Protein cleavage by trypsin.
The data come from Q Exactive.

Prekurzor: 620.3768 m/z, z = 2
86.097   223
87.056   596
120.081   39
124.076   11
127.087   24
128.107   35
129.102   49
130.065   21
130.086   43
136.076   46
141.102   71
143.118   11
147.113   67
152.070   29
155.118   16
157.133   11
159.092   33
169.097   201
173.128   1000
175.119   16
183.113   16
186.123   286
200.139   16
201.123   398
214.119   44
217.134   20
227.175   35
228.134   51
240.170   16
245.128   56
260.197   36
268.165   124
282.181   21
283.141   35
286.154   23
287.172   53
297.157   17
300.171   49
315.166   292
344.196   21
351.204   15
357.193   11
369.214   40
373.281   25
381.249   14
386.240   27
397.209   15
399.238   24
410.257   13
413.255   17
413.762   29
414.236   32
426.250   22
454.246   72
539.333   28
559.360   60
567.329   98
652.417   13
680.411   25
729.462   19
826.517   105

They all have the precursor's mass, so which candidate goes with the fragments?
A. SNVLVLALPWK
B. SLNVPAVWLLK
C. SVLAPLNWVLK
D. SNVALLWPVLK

B, sequence SLNVPAVWLLK. Matched b and y ions: 4 for A, 10 for B, 2 for C and 2 for D.

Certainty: 99%
Fragment ions:
147.113,y1
260.197,y2
373.281,y3
559.360,y4
729.462,y6
826.517,y7
413.762,y7++
201.123,b2
315.166,b3
414.236,b4
129.102,y1-H2O
130.086,y1-NH3
183.113,b2-H2O
297.157,b3-H2O
397.209,b4-NH3
173.128,a2
287.172,a3
386.240,a4
141.102,internal PA-CO
169.097,internal PA
186.123,internal NV-CO
200.139,internal LN-CO
214.119,internal NV
227.175,internal LL
228.134,internal LN
268.165,internal VPA
286.154,internal VW
300.171,internal WL
357.193,internal AVW
399.238,internal VWL
413.255,internal WLL
454.246,internal PAVW
567.329,internal PAVWL
680.411,internal PAVWLL
86.097,immonium L/I
87.056,immonium N
159.092,immonium W